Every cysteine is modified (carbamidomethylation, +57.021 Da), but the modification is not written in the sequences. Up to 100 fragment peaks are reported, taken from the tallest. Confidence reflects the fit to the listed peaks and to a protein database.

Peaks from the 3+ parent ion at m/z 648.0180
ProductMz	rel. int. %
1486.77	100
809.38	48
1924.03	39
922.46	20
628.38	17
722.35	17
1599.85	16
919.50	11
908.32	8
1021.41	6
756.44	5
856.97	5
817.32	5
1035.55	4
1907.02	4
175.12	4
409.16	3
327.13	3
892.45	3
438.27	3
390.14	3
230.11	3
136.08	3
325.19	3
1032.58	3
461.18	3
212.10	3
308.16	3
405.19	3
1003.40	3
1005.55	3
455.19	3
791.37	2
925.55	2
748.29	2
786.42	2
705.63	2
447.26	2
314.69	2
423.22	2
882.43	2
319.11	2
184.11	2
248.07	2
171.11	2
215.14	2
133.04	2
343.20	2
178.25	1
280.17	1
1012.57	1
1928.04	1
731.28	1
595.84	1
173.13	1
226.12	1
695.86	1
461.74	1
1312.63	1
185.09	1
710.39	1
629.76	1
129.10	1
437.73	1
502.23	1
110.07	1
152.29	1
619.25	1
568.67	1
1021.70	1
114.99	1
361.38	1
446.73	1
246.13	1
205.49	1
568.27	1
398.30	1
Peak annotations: [(175.12, "y1"), (628.38, "y5"), (314.69, "y5²⁺"), (756.44, "y6"), (919.50, "y7"), (1032.58, "y8"), (1486.77, "y12"), (1599.85, "y13"), (856.97, "y14²⁺"), (230.11, "b2"), (343.20, "b3"), (212.10, "b2-H2O"), (325.19, "b3-H2O"), (438.27, "b4-H2O"), (892.45, "b8-H2O"), (1005.55, "b9-H2O"), (215.14, "internal-TL"), (226.12, "internal-QP"), (327.13, "internal-PND"), (455.19, "internal-PNDQ"), (568.27, "internal-PNDQL"), (136.08, "imm(Y)")]
Proposed sequence: QTLLPNDQLYQPLKDR
Conf.: 99%
Close rivals: n/a
PTMs: none
Molecular formula: C86H140N24O27
Calculated mass: 1941.0320 Da
Error: +0.1 ppm
Bond coverage: 8 of 15
Protein match: T-cell surface glycoprotein CD3 gamma chain (CD3G, P09693)
Species: Homo sapiens
Precursor neutral mass: 1941.032 Da
Residues whose order the peaks leave open: Q1-T2, P5-Q8, P12-D15

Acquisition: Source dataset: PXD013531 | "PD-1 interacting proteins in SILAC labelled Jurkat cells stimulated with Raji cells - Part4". Species of origin: Homo sapiens. Recorded for this sample: strain: Jurkat T cells with heavy-labelled Raji B cells; material: PD-1-OST affinity-purified complexes from cell lysate; extract: Strep-Tactin affinity purification. Peptides were generated by digestion with trypsin. MS instrument: Orbitrap Fusion Lumos. These are deconvoluted peaks, so an ion of higher charge, the precursor included, can appear at its 1+ m/z.